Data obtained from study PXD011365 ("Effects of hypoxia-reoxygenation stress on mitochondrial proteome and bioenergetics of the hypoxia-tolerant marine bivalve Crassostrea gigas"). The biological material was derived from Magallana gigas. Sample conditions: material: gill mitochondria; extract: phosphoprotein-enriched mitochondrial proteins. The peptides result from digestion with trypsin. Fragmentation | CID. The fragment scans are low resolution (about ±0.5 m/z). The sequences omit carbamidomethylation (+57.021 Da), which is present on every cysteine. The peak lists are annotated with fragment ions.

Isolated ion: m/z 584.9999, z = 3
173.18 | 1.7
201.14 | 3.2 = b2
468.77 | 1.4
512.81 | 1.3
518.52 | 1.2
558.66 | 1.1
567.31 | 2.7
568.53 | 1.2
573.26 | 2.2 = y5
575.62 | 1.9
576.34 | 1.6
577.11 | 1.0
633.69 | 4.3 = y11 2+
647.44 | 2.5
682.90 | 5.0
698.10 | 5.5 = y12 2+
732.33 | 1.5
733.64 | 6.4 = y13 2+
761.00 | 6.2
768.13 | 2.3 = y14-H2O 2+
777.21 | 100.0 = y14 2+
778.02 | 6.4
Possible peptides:
  TVSAEVTEILHSVLVR (90%)
PTMs: none
Elemental formula: C77H133N21O25
Monoisotopic mass: 1751.9781 Da
Bond coverage: 5 of 15
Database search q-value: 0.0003
Residues the ladder does not order: T1-V2, V6-H11, S12-R16